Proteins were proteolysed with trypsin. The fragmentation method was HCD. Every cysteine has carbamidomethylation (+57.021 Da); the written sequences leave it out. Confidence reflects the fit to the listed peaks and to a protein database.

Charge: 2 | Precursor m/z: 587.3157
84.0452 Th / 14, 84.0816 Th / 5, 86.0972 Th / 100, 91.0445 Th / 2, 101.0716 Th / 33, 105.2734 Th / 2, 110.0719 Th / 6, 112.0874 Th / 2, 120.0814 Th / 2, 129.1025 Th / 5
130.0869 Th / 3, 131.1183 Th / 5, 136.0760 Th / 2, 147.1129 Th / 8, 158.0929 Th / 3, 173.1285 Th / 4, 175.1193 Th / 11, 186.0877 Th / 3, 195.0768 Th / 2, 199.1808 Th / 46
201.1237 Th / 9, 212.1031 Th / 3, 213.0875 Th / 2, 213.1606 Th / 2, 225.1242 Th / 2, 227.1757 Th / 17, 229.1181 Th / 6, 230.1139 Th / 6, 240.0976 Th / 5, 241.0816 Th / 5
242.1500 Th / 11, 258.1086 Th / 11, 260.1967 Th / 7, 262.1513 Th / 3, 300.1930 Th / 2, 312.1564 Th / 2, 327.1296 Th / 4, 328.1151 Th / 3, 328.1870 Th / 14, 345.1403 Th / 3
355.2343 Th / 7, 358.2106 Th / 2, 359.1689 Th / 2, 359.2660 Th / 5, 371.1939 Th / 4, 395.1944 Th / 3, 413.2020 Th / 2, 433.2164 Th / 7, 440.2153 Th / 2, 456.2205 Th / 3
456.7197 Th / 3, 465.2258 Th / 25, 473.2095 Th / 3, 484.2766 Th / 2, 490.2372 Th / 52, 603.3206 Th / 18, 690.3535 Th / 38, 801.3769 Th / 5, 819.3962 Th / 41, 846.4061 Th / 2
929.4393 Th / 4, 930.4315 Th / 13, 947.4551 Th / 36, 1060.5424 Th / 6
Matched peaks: 84.0452: imm E-H2O, 86.0972: imm L/I, 101.0716: imm Q, 112.0874: imm R-NH3, 158.0929: y1-NH3+, 173.1285: internal SL-CO, 175.1193: y1+, 199.1808: a2+, 201.1237: internal SL, 227.1757: b2+, 230.1139: internal QE-CO, 240.0976: internal QE-H2O, 242.1500: internal LQ, 258.1086: internal QE, 262.1513: y2+, 327.1296: internal QES-H2O, 345.1403: internal QES, 355.2343: b3+, 359.1689: y3-NH3+, 371.1939: internal LQE, 433.2164: y4+, 465.2258: y9-H2O++, 473.2095: y5-NH3+, 484.2766: b4+, 490.2372: y5+, 603.3206: y6+, 690.3535: y7+, 819.3962: y8+, 929.4393: y9-H2O+, 930.4315: y9-NH3+, 947.4551: y9+, 1060.5424: y10+
Interpretation: ILQESLGGNSR (near certain, 99%)
Elemental formula: C48H84N16O18; Mass error: +1.6 ppm; Bond coverage: 9 of 10; Order not fixed by the main ion series: G8-N9